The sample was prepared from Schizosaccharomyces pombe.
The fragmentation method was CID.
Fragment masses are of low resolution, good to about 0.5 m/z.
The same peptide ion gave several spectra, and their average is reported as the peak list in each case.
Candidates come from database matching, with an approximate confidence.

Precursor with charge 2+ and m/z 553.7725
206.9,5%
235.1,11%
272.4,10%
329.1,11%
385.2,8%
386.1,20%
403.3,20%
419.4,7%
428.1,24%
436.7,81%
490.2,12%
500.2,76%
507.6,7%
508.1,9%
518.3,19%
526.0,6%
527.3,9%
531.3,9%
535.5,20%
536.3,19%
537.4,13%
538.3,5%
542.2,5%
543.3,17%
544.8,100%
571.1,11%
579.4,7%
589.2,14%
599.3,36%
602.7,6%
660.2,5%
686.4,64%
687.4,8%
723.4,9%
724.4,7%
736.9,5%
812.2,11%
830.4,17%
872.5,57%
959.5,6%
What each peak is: 272.4 y2, 329.1 y3, 386.1 y4, 500.2 y5, 599.3 y6, 686.4 y7, 872.5 y8, 436.7 y8(2+), 959.5 y9, 235.1 b2, 508.1 b4, 403.3 b3-H2O, 490.2 b4-H2O, 589.2 b5-H2O, 206.9 a2, 579.4 a5, 544.8 prec-H2O(2+), 687.4 y7 13C
Top hit: FSWSVNGGPR (confidence 99%)
Modifications: none | Molecular formula: C50H71N15O14 | Monoisotopic mass: 1105.5305 Da | Explained intensity: 69% | Taxon: Schizosaccharomyces pombe